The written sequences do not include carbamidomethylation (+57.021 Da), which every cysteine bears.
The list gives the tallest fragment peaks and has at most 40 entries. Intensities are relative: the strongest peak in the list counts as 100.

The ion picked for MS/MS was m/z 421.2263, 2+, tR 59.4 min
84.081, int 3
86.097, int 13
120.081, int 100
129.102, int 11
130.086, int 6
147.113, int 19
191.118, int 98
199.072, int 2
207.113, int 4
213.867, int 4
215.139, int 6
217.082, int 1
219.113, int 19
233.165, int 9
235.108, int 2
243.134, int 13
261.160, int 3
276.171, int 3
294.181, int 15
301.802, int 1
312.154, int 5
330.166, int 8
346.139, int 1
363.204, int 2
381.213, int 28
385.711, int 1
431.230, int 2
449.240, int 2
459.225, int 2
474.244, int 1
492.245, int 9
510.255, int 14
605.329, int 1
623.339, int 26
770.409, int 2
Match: AFLESFK
Est. probability: 0.99
Molecular formula: C41H60N8O11
Calculated monoisotopic mass: 840.4382 Da
Intensity explained: 97%
Bond coverage: 6 of 6
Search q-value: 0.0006
Protein: Peripherin-2 (Prph2, P15499)
Protein positions: 318-324
Taxon: Mus musculus
Measured neutral mass: 840.438 Da
Residues the ladder does not order: none
Labelled peaks:
mz,ion
84.081,imm(K-17)
86.097,imm(L/I)
120.081,imm(F)
129.102,y1-18
130.086,y1-17
147.113,y1
191.118,a2
199.072,ES-18 internal
207.113,SF-28 internal
215.139,LE-28 internal
217.082,ES internal
219.113,b2
233.165,FL-28 internal
235.108,SF internal
243.134,LE internal
261.160,FL internal
276.171,y2-18
294.181,y2
312.154,LES-18 internal
330.166,LES internal
363.204,y3-18
381.213,y3
385.711,y6^2+
492.245,y4-18
510.255,y4
605.329,y5-18
623.339,y5
770.409,y6

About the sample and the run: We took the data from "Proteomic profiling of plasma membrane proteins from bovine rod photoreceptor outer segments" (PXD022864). Species in the dataset: Bos taurus and Mus musculus. Recorded for this sample: material: retina serial section; section number: 1. Digested with trypsin. Acquisition: HCD on Q Exactive HF.